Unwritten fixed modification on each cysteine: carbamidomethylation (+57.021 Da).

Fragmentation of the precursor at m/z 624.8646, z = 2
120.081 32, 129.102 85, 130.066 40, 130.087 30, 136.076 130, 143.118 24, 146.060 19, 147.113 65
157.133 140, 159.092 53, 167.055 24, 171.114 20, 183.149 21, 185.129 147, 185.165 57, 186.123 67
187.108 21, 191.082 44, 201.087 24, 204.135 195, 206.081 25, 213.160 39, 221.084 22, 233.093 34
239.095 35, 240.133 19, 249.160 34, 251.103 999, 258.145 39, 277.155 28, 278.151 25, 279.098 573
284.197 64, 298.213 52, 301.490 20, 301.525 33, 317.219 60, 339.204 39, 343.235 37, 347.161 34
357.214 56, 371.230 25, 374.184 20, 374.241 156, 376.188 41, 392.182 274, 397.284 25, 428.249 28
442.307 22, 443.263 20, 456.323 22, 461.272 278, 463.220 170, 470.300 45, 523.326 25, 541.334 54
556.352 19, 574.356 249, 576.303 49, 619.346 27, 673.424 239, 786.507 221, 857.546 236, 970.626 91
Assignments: 129.102: y(1)-H2O+, 130.087: y(1)-NH3+, 136.076: imm Y, 143.118: int(GI-CO), 147.113: y(1)+, 157.133: int(LA-CO), 171.114: int(GI), 185.129: int(LA), 185.165: int(LV-CO), 186.123: y(2)-H2O+, 187.108: y(2)-NH3+, 204.135: y(2)+, 213.160: int(LV), 240.133: int(LSG-H2O), 249.160: int(YL-CO), 251.103: a(2)+, 258.145: int(LSG), 277.155: int(YL), 279.098: b(2)+, 284.197: int(ALV), 298.213: int(LAL), 317.219: y(3)+, 357.214: y(4)-NH3+, 371.230: int(LSGI), 374.241: y(4)+, 392.182: b(3)+, 397.284: int(LALV), 443.263: y(5)-H2O+, 461.272: y(5)+, 463.220: b(4)+, 574.356: y(6)+, 576.303: b(5)+, 673.424: y(7)+, 786.507: y(8)+, 857.546: y(9)+, 970.626: y(10)+
Ranked matches:
  DYLALVLSGIGK | almost certain
Mods: none; Elemental formula: C58H97N13O17; Precursor mass error: +1.7 ppm; Matched intensity: 85%; Backbone bonds with an ion: 10 of 11; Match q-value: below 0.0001; Source protein: Aminopeptidase N (pepN, A0ABY6I568); Position in protein: 590-601; Organism: Streptomyces peucetius

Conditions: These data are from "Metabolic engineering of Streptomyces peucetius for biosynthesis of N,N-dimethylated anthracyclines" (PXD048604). The sample was prepared from Streptomyces peucetius subsp. caesius. Protease for the digest: trypsin. Spectra from Q Exactive HF, fragmentation method HCD.